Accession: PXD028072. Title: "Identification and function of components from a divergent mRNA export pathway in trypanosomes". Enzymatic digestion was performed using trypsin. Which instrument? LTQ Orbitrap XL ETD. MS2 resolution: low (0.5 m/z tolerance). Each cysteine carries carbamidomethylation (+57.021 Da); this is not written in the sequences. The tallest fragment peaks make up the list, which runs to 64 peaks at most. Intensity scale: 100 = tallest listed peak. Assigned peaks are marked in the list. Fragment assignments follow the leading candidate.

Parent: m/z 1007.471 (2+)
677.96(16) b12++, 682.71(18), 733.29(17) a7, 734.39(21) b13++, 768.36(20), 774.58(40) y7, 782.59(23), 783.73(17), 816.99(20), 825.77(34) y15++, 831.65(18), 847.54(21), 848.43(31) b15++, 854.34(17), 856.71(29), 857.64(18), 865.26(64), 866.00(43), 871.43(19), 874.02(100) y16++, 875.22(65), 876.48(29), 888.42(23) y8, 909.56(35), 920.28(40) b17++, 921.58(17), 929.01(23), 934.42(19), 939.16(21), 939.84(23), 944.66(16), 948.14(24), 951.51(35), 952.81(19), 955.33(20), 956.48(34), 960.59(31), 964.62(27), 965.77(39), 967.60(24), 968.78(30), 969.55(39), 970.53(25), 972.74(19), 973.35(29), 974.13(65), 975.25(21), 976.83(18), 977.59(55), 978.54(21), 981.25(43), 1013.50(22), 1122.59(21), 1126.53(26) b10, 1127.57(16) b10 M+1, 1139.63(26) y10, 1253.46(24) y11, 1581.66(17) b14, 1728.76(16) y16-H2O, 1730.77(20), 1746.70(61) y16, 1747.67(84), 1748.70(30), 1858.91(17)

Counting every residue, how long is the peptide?
18 residues long.

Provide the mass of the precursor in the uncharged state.
2012.927 Da, found by subtracting 1.00728 from the m/z and multiplying the difference by 2.

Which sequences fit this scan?
[Gln->pyro-Glu]-QRPPGNQNHNNNLNNSGR
Reliability: confident
Runners-up: none found

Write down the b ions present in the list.
b10, b12, b13, b14, b15 and b17.

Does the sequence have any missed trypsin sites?
Count: 0.

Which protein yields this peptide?
Splicing factor TSR1 (TCDM_01758, V5B896), residues 115 to 132.

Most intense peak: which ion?
m/z 874.02 = y16++; the last 16 residues (PPGNQNHNNNLNNSGR), charge 2+.